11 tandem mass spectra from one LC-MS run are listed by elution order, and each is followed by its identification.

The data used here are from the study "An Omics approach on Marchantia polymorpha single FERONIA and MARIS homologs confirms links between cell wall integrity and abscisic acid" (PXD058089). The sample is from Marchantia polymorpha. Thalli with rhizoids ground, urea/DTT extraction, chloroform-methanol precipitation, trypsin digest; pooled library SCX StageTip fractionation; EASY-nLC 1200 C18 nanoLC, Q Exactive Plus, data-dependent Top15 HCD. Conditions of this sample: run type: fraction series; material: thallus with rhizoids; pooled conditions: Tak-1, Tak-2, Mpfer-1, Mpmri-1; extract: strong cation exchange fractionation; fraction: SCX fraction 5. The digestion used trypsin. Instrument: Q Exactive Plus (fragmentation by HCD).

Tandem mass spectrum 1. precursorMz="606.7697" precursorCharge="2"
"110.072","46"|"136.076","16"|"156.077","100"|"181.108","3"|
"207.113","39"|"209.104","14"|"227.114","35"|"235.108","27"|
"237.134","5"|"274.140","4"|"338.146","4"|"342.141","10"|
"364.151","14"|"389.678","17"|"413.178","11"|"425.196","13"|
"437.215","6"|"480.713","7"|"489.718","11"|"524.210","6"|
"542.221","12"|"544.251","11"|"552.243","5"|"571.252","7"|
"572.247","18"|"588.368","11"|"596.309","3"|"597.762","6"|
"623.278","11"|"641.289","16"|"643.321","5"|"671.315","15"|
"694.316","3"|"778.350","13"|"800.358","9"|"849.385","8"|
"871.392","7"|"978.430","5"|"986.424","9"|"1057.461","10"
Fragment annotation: y1 at 156.077, y2 at 227.114, y3 at 342.141, y4 at 413.178, y5 at 542.221, y6 at 641.289, y7 at 778.350, y7++ at 389.678, y8 at 849.385, y8++ at 425.196, y9 at 978.430, y9++ at 489.718, y10++ at 571.252, b2 at 235.108, b3 at 364.151, b5 at 572.247, b6 at 671.315, b7 at 800.358, b8 at 871.392, b9 at 986.424, b10 at 1057.461, y2-H2O at 209.104, y5-H2O at 524.210, y6-H2O at 623.278, y9-H2O++ at 480.713, a2 at 207.113, a5 at 544.251, a6 at 643.321, p-H2O++ at 597.762, HV internal at 237.134, EAH internal at 338.146, EAHV internal at 437.215, imm H at 110.072, imm Y at 136.076
Proposed peptide: AYEAHVEAN[Deamidated]AH, probability 0.99

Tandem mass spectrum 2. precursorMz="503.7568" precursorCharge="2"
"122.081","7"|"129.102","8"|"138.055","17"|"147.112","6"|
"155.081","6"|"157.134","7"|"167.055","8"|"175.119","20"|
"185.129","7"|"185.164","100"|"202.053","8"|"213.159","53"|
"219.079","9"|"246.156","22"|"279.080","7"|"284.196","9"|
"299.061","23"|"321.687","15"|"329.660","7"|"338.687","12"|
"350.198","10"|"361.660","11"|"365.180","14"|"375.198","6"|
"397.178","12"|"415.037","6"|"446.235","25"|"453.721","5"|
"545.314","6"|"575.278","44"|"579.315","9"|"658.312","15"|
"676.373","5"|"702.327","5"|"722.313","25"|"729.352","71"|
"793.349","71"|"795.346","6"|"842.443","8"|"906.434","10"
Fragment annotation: y1 at 175.119, y2 at 246.156, y3 at 375.198, y4 at 446.235, y5 at 575.278, y6 at 722.313, y6++ at 361.660, y7 at 793.349, y7++ at 397.178, y8 at 906.434, y8++ at 453.721, b2 at 213.159, b3 at 284.196, y6-CH4SO at 658.312, y6-CH4SO++ at 329.660, y7-CH4SO at 729.352, y7-CH4SO++ at 365.180, a2 at 185.164, LA-CO internal at 157.134, LA internal at 185.129, AM[Oxidation] internal at 219.079
Proposed peptide: VLAM[Oxidation]EAEAR picked at isotope +1, probability 0.99

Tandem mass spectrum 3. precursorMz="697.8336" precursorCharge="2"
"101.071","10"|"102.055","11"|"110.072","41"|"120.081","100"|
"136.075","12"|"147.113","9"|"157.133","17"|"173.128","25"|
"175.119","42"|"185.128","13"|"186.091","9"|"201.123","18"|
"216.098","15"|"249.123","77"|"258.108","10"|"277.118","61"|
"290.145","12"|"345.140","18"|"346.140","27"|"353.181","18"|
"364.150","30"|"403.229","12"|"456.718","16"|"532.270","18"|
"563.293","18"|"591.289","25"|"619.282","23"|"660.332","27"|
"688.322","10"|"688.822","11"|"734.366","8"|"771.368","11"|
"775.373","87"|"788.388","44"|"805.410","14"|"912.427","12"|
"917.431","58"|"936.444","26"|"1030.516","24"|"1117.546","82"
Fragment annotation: y1 at 175.119, y2 at 290.145, y3 at 403.229, y4 at 532.270, y5 at 660.332, y6 at 788.388, y7 at 917.431, y8 at 1030.516, y9 at 1117.546, b2 at 277.118, b3 at 364.150, y6-NH3 at 771.368, b3-H2O at 346.140, a2 at 249.123, p-H2O++ at 688.322, p-NH3++ at 688.822, SL-CO internal at 173.128, SL internal at 201.123, EQ internal at 258.108, imm Q at 101.071, imm E at 102.055, imm F at 120.081
Proposed peptide: FESLEQQELDR picked at isotope +1, probability 0.99

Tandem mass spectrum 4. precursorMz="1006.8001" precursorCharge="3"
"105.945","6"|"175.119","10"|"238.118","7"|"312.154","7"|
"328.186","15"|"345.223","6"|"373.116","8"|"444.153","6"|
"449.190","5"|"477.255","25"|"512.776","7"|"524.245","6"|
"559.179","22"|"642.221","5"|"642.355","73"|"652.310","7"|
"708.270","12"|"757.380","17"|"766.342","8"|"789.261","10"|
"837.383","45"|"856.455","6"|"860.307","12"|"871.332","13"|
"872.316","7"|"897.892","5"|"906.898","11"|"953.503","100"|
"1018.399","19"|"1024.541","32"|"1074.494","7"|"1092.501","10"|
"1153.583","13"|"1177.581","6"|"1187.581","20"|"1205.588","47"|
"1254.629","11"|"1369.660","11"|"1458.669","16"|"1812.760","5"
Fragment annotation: y1 at 175.119, y3 at 345.223, y6 at 642.355, y7 at 757.380, y8 at 856.455, y9 at 953.503, y9++ at 477.255, y10 at 1024.541, y10++ at 512.776, y11 at 1153.583, y12 at 1254.629, y13 at 1369.660, y17++ at 906.898, b5 at 524.245, b7 at 652.310, b9 at 766.342, b10 at 837.383, b13 at 1092.501, b14 at 1205.588, y17-H2O++ at 897.892, b13-H2O at 1074.494, b14-H2O at 1187.581, PVD internal at 312.154, PDC[Carbamidomethyl] internal at 373.116, PDC[Carbamidomethyl]A internal at 444.153, PDC[Carbamidomethyl]AD internal at 559.179
Proposed peptide: SHEGLGAGGAPASLPDC[Carbamidomethyl]ADTEAPVDPAEAVR picked at isotope +1, probability 0.99

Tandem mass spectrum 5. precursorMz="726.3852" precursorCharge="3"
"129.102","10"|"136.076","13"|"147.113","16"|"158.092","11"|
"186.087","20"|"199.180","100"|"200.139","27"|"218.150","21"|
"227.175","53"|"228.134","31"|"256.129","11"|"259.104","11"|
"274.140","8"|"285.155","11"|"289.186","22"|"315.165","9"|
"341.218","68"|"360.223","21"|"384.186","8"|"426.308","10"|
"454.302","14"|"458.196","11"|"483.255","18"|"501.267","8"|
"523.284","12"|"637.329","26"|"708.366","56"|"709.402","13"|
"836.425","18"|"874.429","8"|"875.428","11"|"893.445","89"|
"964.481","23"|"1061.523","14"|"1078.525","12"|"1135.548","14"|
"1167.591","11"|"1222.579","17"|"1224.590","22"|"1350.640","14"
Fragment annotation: y1 at 147.113, y2 at 218.150, y3 at 289.186, y4 at 360.223, y5 at 523.284, y6 at 637.329, y7 at 708.366, y8 at 836.425, y9 at 893.445, y10 at 964.481, y11 at 1078.525, y12 at 1135.548, y13 at 1222.579, y15 at 1350.640, b2 at 227.175, b3 at 341.218, b4 at 454.302, y1-H2O at 129.102, y2-H2O at 200.139, a2 at 199.180, a4 at 426.308, NA-CO internal at 158.092, NA internal at 186.087, IN internal at 228.134, SSV-H2O internal at 256.129, SGN internal at 259.104, SSV internal at 274.140, NIS internal at 315.165, imm Y at 136.076
Proposed peptide: IINISSVVGASGNAGQANYAAAK picked at isotope +1, probability 0.99

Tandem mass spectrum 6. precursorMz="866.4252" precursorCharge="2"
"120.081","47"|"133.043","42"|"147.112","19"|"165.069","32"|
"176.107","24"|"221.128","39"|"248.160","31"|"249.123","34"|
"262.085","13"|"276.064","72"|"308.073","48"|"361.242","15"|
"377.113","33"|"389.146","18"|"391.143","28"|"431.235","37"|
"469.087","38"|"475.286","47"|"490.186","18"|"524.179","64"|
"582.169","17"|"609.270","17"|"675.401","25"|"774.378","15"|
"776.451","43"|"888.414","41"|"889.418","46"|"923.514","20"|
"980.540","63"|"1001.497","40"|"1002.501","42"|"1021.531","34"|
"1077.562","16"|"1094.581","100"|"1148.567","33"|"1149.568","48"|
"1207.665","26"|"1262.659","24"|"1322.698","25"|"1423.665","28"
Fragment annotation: y1 at 147.112, y2 at 248.160, y3 at 361.242, y4 at 475.286, y6 at 675.401, y7 at 776.451, y8 at 923.514, y9 at 980.540, y10 at 1094.581, y11 at 1207.665, y12 at 1322.698, b2 at 249.123, b4 at 524.179, y10-NH3 at 1077.562, b3-H2O at 391.143, a2 at 221.128, TC[Carbamidomethyl] internal at 262.085, C[Carbamidomethyl]D internal at 276.064, TC[Carbamidomethyl]D internal at 377.113, C[Carbamidomethyl]DI internal at 389.146, imm F at 120.081, imm C(cam) at 133.043
Proposed peptide: FTC[Carbamidomethyl]DINGFTSINLTK picked at isotope +1, probability 0.99

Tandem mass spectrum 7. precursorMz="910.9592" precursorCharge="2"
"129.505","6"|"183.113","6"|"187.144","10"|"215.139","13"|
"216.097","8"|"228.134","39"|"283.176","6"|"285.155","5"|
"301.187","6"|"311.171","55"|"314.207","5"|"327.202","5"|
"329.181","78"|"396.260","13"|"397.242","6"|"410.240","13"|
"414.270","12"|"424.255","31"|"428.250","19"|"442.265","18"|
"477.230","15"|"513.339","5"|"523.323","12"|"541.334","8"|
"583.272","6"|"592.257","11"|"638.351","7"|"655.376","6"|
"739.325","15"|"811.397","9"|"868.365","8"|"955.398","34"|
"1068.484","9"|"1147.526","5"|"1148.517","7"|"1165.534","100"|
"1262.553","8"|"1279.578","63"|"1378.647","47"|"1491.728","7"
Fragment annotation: y4 at 477.230, y5 at 592.257, y6 at 739.325, y7 at 868.365, y8 at 955.398, y9 at 1068.484, y10 at 1165.534, y10++ at 583.272, y11 at 1279.578, y12 at 1378.647, y13 at 1491.728, b2 at 228.134, b3 at 329.181, b4 at 442.265, b5 at 541.334, b6 at 655.376, y10-H2O at 1147.526, y10-NH3 at 1148.517, y11-NH3 at 1262.553, b3-H2O at 311.171, b4-H2O at 424.255, b5-H2O at 523.323, b6-NH3 at 638.351, a3 at 301.187, a4 at 414.270, a5 at 513.339, TI-CO internal at 187.144, TI internal at 215.139, NT internal at 216.097, TIV internal at 314.207, IVN internal at 327.202, NTIV internal at 428.250
Proposed peptide: LNTIVNPISEFDNSEK picked at isotope +1, probability 0.99

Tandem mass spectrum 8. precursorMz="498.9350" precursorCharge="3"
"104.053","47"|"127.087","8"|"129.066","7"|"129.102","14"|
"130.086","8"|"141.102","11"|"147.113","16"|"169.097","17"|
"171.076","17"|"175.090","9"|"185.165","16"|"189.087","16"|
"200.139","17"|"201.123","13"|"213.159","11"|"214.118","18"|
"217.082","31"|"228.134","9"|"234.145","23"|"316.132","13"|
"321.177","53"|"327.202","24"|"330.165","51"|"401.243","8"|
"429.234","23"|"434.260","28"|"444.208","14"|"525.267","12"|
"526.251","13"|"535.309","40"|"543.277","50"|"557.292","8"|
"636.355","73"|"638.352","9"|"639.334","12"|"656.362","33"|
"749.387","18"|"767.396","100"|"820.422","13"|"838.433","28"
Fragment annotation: y1 at 147.113, y2 at 234.145, y3 at 321.177, y4 at 434.260, y5 at 535.309, y6 at 636.355, y7 at 767.396, y8 at 838.433, b2 at 217.082, b3 at 330.165, b4 at 429.234, b5 at 543.277, b6 at 656.362, y1-H2O at 129.102, y1-NH3 at 130.086, y7-H2O at 749.387, y8-H2O at 820.422, b5-H2O at 525.267, b5-NH3 at 526.251, b6-H2O at 638.352, b6-NH3 at 639.334, a2 at 189.087, LV-CO internal at 185.165, NI-CO internal at 200.139, LS internal at 201.123, LV internal at 213.159, VN internal at 214.118, NI internal at 228.134, LVN internal at 327.202, imm M at 104.053
Proposed peptide: TDLVNIAMTTLSSK picked at isotope +1, probability 0.99

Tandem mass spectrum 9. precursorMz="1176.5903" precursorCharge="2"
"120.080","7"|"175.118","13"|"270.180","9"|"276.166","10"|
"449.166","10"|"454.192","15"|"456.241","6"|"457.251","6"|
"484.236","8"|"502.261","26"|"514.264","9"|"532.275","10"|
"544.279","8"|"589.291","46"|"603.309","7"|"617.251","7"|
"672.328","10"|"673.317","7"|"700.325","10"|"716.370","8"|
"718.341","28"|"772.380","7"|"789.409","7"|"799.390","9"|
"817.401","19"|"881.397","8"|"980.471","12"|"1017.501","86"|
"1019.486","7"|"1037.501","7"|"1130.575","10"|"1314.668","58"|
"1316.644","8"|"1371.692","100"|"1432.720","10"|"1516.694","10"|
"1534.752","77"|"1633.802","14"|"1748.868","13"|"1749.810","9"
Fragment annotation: y1 at 175.118, y2 at 276.166, y4 at 502.261, y5 at 589.291, y9 at 1017.501, y10 at 1130.575, y12 at 1314.668, y13 at 1371.692, y14 at 1534.752, b3 at 270.180, b5 at 532.275, b6 at 603.309, b7 at 718.341, b8 at 817.401, b9 at 980.471, b10 at 1037.501, b5-H2O at 514.264, b7-H2O at 700.325, b8-H2O at 799.390, b10-H2O at 1019.486, b13-H2O at 1316.644, a8 at 789.409, FDAD internal at 449.166, imm F at 120.080
Proposed peptide: VGIFDADVYGPSLPTMVSPETR picked at isotope +1, probability 0.98

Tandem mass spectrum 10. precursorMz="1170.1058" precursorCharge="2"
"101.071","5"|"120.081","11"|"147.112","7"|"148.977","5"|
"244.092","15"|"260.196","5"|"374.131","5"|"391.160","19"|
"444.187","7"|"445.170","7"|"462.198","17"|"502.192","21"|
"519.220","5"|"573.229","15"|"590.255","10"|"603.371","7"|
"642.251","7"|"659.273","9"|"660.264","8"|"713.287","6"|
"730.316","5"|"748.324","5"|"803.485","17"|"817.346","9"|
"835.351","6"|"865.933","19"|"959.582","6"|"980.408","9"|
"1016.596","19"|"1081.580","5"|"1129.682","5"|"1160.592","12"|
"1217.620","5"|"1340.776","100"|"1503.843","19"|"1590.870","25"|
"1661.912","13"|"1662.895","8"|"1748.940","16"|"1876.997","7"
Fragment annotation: y1 at 147.112, y2 at 260.196, y5 at 603.371, y7 at 803.485, y9 at 959.582, y10 at 1016.596, y11 at 1129.682, y13 at 1340.776, y14 at 1503.843, y15 at 1590.870, y16 at 1661.912, y17 at 1748.940, y19 at 1876.997, b2 at 244.092, b3 at 391.160, b4 at 462.198, b5 at 519.220, b6 at 590.255, b8 at 748.324, b9 at 835.351, b3-NH3 at 374.131, b4-H2O at 444.187, b4-NH3 at 445.170, b5-NH3 at 502.192, b6-NH3 at 573.229, b7-H2O at 659.273, b7-NH3 at 660.264, b8-H2O at 730.316, b9-H2O at 817.346, b10-H2O at 980.408, a1 at 101.071, p-H2O++ at 1160.592, imm F at 120.081
Proposed peptide: QDFAGASASYPNLGGVSLTELIK picked at isotope +1, probability 0.99

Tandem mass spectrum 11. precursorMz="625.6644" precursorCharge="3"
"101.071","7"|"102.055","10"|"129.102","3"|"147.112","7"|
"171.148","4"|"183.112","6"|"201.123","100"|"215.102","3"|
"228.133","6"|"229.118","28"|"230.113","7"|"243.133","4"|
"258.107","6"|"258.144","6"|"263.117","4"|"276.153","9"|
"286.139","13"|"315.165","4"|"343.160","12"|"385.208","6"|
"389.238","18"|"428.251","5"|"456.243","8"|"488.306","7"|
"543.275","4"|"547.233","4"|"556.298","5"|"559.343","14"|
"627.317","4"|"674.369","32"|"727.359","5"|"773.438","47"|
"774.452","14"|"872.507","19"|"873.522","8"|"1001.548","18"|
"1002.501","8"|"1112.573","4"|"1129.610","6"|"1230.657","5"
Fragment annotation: y1 at 147.112, y2 at 276.153, y3 at 389.238, y4 at 488.306, y5 at 559.343, y6 at 674.369, y7 at 773.438, y8 at 872.507, y9 at 1001.548, y10 at 1129.610, y11 at 1230.657, b2 at 229.118, b3 at 286.139, b4 at 343.160, b5 at 456.243, b6 at 543.275, y1-H2O at 129.102, y10-NH3 at 1112.573, y10-H2O++ at 556.298, b8-H2O at 727.359, a2 at 201.123, a3 at 258.144, a4 at 315.165, a5 at 428.251, VD internal at 215.102, LGG internal at 228.133, TQ internal at 230.113, LE internal at 243.133, QE internal at 258.107, VVDA internal at 385.208, imm Q at 101.071, imm E at 102.055
Proposed peptide: DLGGLSTTQEVVDAVLEK picked at isotope +1, probability 0.99